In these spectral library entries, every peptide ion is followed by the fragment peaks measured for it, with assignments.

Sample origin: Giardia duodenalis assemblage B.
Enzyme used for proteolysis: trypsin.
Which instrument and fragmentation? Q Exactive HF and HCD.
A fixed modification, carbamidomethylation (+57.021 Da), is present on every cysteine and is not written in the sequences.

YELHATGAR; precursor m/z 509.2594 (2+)
72.081   23
74.061   8 = imm(T)
84.045   11 = imm(E-H2O)
84.081   4
86.097   100 = imm(L/I)
102.055   5 = imm(E)
110.072   44 = imm(H)
112.087   4 = imm(R-NH3)
129.102   9
130.086   4
136.076   43 = imm(Y)
136.086   3
156.077   29
157.097   4
166.061   4
173.128   19
175.120   17 = y1
183.113   12
185.092   5
201.123   45
202.086   4
209.103   10 = internal-HA
211.108   4
216.594   18
223.155   6 = internal-LH-CO
229.118   14
251.150   16 = internal-LH
255.145   7
265.118   37 = a2
284.161   5
293.112   55 = b2
297.658   3 = y6-H2O^2
302.322   5
303.176   7 = y3
306.664   34 = y6^2
310.176   6
363.205   15 = y7^2
370.687   4
380.194   3 = internal-ELH
383.212   4
404.225   26 = y4
415.176   9
418.720   4 = y8-H2O^2
431.233   3
454.249   10
475.261   72 = y5
515.261   8 = a4
543.257   7 = b4
544.216   10
612.320   54 = y6
615.257   16
617.315   8
618.318   13
643.317   10
688.355   9
689.354   20
716.303   10
725.403   27 = y7
740.362   6
788.425   16
817.344   8
854.442   6 = y8
868.354   4
904.376   7
Confidence in the match: secure

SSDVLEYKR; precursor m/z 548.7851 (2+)
84.045   13 = imm(E-H2O)
84.081   36 = imm(K-NH3)
86.097   100 = imm(L/I)
101.071   14
102.055   17 = imm(E)
104.053   10
110.072   70
120.081   30
129.066   14
129.102   73
130.086   25
133.043   12
136.075   18 = imm(Y)
145.097   10
147.076   22 = a2
147.113   43
155.093   12
157.061   11 = b2-H2O
157.133   50
158.092   11 = y1-NH3
173.092   13
173.128   9
175.072   20 = b2
175.119   79 = y1
185.129   33
187.108   18
187.144   26
189.086   18
201.087   12
201.123   13
215.139   10
216.987   26
217.081   9
223.107   12
244.165   14
249.098   14
253.092   17
266.124   15
272.088   30 = b3-H2O
288.203   46
290.098   55 = b3
314.170   15
361.170   16
366.176   10
370.188   16
404.239   12 = y6^2
447.245   9
461.754   11 = y7^2
466.275   18 = y3
495.772   9
505.270   15 = y8^2
595.224   10
595.318   38 = y4
642.315   10
669.368   22
708.404   67 = y5
709.396   10
730.364   17
737.339   10
782.446   10
807.467   14 = y6
879.373   11
911.479   10
922.505   20 = y7
Confidence in the match: secure

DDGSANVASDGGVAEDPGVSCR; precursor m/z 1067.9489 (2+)
175.118   6 = y1
214.119   2 = internal-NV
217.072   8
285.156   4 = internal-ANV
302.342   3
335.147   3 = y2
357.104   5 = b4-H2O
359.102   3
375.117   2 = b4
377.114   3
412.183   2
422.180   16 = y3
428.142   5 = b5-H2O
429.213   2
434.218   2
446.149   2 = b5
469.208   2
487.219   2
525.159   4
542.184   3 = b6-H2O
543.170   8 = b6-NH3
544.241   3
560.191   6 = b6
562.276   2
578.270   2 = y5
614.237   2
624.231   4
631.263   3 = a7
641.253   4 = b7-H2O
642.240   6 = b7-NH3
658.300   2 = y6-NH3
659.260   15 = b7
675.323   100 = y6
685.281   2
695.262   2
712.288   2 = b8-H2O
713.277   5 = b8-NH3
730.298   4 = b8
790.351   10 = y7
802.313   2
804.374   4
919.398   10 = y8
990.430   23 = y9
1020.455   7
1021.445   2
1089.496   3 = y10
1145.468   2 = b13
1146.516   6 = y11
1190.557   12
1191.541   4
1203.541   17 = y12
1318.581   9
1319.555   3
1353.606   2
1405.596   24 = y14
1410.645   7
1411.623   2
1458.615   4 = y15-H2O
1476.637   34 = y15
1511.675   2
1575.692   5 = y16
1598.694   3
1689.735   3 = y17
1758.724   2
Confidence in the match: secure